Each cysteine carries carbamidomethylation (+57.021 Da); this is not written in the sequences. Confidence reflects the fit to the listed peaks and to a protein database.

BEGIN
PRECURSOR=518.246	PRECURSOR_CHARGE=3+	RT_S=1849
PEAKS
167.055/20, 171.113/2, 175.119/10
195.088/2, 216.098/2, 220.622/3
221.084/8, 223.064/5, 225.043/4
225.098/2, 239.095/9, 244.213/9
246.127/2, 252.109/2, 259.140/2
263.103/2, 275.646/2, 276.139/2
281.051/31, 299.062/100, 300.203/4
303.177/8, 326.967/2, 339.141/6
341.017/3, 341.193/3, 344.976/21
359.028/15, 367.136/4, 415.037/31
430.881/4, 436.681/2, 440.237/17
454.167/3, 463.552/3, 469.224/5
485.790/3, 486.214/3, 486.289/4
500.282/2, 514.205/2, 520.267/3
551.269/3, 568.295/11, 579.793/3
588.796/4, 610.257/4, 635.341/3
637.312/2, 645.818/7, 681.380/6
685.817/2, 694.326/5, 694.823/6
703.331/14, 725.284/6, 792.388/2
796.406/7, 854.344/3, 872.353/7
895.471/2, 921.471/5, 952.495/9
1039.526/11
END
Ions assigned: y3 (440.237), y13 2+ (703.331), y9 (1039.526), y4 (568.295), y1 (175.119), y8 (952.495), y2 (303.177), b9 (872.353), y12 2+ (645.818), y6 (796.406), y13-NH3 2+ (694.823), y5 (681.380), int(GGHS) (339.141), y13 3+ (469.224), y13-H2O 2+ (694.326), y12 3+ (430.881), int(N(+0.98)GGH) (367.136), y10 2+ (588.796), y5 2+ (341.193), y4-NH3 (551.269), y9 2+ (520.267), y3 2+ (220.622), y10-H2O 2+ (579.793), b9-H2O (854.344), int(GGH) (252.109), y12-NH3 2+ (637.312), y4-NH3 2+ (276.139), b2 (263.103), b5 (514.205), y7 (895.471), b9 2+ (436.681)
Hits:
#1 FN(+0.98)GGHSGVDIQHQR - firm, 99%
Modified residues: deamidation on N2
Formula: C65H97N23O22
Monoisotopic mass: 1551.7179 Da
Bond coverage: 12 of 13
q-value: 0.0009
Measured neutral mass: 1551.716 Da
Residues whose order the peaks leave open: none

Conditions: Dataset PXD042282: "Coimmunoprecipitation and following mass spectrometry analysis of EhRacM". The sample was obtained from Entamoeba histolytica HM-1:IMSS. Sample conditions: strain: HM-1:IMSS; material: trophozoites; genotype: empty vector (pEhEx-HA mock); treatment: DSP crosslinking; medium: BIS medium; extract: anti-HA co-immunoprecipitation eluate. The proteins had been digested by trypsin. The spectra were recorded on Orbitrap Fusion Lumos.